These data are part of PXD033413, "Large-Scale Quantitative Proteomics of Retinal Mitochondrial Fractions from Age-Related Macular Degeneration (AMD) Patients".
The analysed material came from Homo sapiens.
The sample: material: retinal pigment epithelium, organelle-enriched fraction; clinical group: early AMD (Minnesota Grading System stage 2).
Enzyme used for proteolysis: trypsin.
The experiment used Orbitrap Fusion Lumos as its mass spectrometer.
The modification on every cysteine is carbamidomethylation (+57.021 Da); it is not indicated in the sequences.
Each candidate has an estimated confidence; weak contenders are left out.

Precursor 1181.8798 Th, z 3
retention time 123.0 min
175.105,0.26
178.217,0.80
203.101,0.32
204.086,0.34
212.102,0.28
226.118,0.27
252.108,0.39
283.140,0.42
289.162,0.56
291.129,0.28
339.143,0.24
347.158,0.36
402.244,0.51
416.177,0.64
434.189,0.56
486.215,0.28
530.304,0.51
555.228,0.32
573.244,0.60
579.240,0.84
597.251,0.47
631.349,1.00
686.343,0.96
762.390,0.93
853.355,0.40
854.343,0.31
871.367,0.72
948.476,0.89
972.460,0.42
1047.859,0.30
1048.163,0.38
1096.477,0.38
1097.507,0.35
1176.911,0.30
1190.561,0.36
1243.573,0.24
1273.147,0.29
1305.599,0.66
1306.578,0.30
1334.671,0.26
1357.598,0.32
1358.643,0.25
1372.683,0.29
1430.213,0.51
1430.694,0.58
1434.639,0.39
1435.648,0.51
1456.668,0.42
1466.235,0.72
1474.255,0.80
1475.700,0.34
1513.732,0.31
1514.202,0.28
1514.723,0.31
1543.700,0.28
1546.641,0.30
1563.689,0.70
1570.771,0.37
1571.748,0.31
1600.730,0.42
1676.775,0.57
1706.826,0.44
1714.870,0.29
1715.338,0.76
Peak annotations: 212.102 internal PN, 226.118 internal PQ, 252.108 b(2), 289.162 y(2), 339.143 b(3), 402.244 y(3), 486.215 b(4), 530.304 y(4), 555.228 b(5)-H2O, 573.244 b(5), 631.349 y(5), 762.390 y(6), 853.355 b(8)-H2O, 854.343 b(8)-NH3, 871.367 b(8), 948.476 y(7), 972.460 y(16)^2, 1096.477 b(10), 1190.561 y(9), 1243.573 b(11), 1305.599 y(10), 1357.598 b(12), 1434.639 y(11), 1435.648 y(11) 13C, 1456.668 b(13), 1543.700 b(14), 1546.641 y(12)-NH3, 1563.689 y(12), 1600.730 b(15), 1676.775 y(13)
Suggested sequence: HNSFSPNSPQFNVSGPGLLEEDNQWMTQINR
Match probability: 0.99
Alternatives: none
Mods: none
Chemical formula: C153H227N45O51S
Error: -2.8 ppm
Explained intensity: 49%
Bond coverage: 22 of 30
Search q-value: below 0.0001
Source protein: N-terminal EF-hand calcium-binding protein 1 (NECAB1, Q8N987)
Residues: 190-220
Precursor neutral mass: 3542.618 Da
Order not fixed by the main ion series: H1-N2, P6-S8, P9-Q10, P16-L18, N23-Q24, N30-R31